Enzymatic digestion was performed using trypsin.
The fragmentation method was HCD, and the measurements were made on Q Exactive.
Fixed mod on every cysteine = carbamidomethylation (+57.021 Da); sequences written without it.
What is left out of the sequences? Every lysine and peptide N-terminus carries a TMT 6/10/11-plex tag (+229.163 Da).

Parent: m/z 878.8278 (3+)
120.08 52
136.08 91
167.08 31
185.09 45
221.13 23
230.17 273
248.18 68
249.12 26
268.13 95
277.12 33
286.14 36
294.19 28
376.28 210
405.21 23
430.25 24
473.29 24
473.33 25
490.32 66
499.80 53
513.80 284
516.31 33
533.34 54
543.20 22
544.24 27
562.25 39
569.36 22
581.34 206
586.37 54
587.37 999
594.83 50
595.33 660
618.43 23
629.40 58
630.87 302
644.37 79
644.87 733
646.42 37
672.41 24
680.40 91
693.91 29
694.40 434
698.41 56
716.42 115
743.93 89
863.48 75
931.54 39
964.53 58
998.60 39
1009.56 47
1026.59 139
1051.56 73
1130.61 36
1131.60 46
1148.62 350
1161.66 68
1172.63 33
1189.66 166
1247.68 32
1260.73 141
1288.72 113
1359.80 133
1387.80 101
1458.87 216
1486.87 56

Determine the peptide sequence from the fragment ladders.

The precursor appears at m/z 878.8278 with charge 3+; its neutral mass is 2633.462 Da.

y series, C-terminal residue first, counted from water plus a proton (19.018):
y1 376.28: +357.26 = K(+229.16)
y2 490.32: +114.04 = N
y3 587.37: +97.05 = P
y4 716.42: +129.05 = E
y5 863.48: +147.06 = F
y6 964.53: +101.05 = T
y7 1051.56: +87.03 = S
y8 1148.62: +97.06 = P
y9 1247.68: +99.06 = V
Step from the last y ion to MH+: 1386.79 = a stretch of undetermined residues

b ladder as read from the N-terminus, with a proton (1.007) as the base:
b2 533.34: +532.33 = possibly F + R, after taking off the terminal +229.16 (order not shown)
b3 646.42: +113.08 = L/I
b? 1026.59: +380.17 = a stretch of undetermined residues
b? 1189.66: +163.07 = Y
b? 1288.72: +99.06 = V
b? 1387.80: +99.08 = V
b? 1486.87: +99.07 = V

Partial sequence: <gap 532.33>L<gap 380.17>YVVVPSTFEPNK. I and L are not distinguished.

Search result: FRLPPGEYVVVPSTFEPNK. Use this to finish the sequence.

[+229.1629]-FR weighs 532.332, for the gap of 532.33.
PPGE weighs 380.170, for the gap of 380.17.
Peptide mass: 2633.462 Da (calculated).

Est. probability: 99%
Peak annotations: 376.28 y1+, 490.32 y2+, 587.37 y3+, 294.19 y3++, 716.42 y4+, 863.48 y5+, 964.53 y6+, 1051.56 y7+, 1148.62 y8+, 1247.68 y9+, 533.34 b2+, 646.42 b3+, 1026.59 b7+, 513.80 b7++, 1189.66 b8+, 595.33 b8++, 1288.72 b9+, 644.87 b9++, 1387.80 b10+, 694.40 b10++, 1486.87 b11+, 743.93 b11++, 473.29 y2-NH3+, 569.36 y3-H2O+, 698.41 y4-H2O+, 1130.61 y8-H2O+, 1131.60 y8-NH3+, 516.31 b2-NH3+, 629.40 b3-NH3+, 1009.56 b7-NH3+, 1172.63 b8-NH3+, 618.43 a3+, 998.60 a7+, 1161.66 a8+, 1260.73 a9+, 1359.80 a10+, 1458.87 a11+, 167.08 int(PS-H2O), 185.09 int(PS), 221.13 int(TF-CO), 249.12 int(TF), 268.13 int(PST-H2O), 277.12 int(FE), 286.14 int(PST), 544.24 int(PPGEY), 562.25 int(PSTFE), 120.08 immonium F, 136.08 immonium Y, 230.17 cleaved tag